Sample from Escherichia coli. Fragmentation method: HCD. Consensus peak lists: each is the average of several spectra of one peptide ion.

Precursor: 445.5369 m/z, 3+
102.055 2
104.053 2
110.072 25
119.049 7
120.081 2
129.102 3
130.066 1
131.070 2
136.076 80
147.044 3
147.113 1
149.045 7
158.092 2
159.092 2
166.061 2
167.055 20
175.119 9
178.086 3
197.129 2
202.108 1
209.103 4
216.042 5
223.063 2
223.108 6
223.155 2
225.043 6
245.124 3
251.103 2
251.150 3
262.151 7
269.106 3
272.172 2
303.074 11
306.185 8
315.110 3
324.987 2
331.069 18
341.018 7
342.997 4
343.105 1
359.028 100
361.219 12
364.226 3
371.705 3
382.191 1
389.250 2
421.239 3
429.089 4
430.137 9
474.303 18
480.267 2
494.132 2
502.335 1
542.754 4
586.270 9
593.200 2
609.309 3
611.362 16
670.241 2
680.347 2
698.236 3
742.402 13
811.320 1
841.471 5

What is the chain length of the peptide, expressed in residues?
Length: 10 residues.

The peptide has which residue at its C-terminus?
Arginine, written R.

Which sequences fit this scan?
YSY(ph)VMHLVSR (prob. 98%)

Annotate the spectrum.
ion	m/z
immonium M	104.053
immonium H	110.072
immonium Y	136.076
y1-NH3+	158.092
y1+	175.119
immonium Y(ph)	216.042
a2+	223.108
internal HL-CO	223.155
y2-NH3+	245.124
b2+	251.103
internal HL	251.150
y2+	262.151
internal MH	269.106
internal SY(ph)-CO	303.074
y5++	306.185
internal Y(ph)V-CO	315.110
internal SY(ph)	331.069
internal Y(ph)V	343.105
y3+	361.219
y6++	371.705
internal MHL	382.191
y7++	421.239
internal SY(ph)V	430.137
y4+	474.303
b3+	494.132
y8++	542.754
y9++	586.270
b4+	593.200
y5+	611.362
y6+	742.402
y7+	841.471

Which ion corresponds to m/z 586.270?
m/z 586.270 is identified as y9++, representing the last 9 residues (SYVMHLVSR), charge 2+.